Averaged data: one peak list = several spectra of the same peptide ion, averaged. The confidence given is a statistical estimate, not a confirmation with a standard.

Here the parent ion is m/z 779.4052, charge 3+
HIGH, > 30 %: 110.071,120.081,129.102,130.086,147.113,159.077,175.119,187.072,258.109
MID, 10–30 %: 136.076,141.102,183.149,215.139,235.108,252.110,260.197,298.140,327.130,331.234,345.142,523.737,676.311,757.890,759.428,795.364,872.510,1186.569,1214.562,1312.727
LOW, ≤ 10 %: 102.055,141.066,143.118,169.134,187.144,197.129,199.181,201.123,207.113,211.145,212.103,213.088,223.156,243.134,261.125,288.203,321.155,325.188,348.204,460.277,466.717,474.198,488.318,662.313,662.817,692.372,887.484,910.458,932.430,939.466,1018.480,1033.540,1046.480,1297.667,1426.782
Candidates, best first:
  DAASFAPLHNPAHLIGIEEALK + a sodium ion in place of a proton (+21.982 Da) (site open) (highly likely, 90%)
Protein's organism: Escherichia coli
Interpreted peaks: 102.055: imm(E) | 110.071: imm(H) | 120.081: imm(F) | 129.102: y1-H2O | 130.086: y1-NH3 | 147.113: y1 | 159.077: a2 | 183.149: internal PL-CO | 187.072: b2 | 207.113: internal SF-CO | 211.145: internal PL | 212.103: internal NP | 235.108: internal SF | 252.110: internal HN | 258.109: b3 | 260.197: y2 | 327.130: b4-H2O | 331.234: y3 | 345.142: b4 | 348.204: internal PLH | 460.277: y4 | 474.198: b5-H2O | 887.484: y16++ | 1312.727: y12

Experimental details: Sample organism: Escherichia coli. For these spectra the fragmentation method was HCD.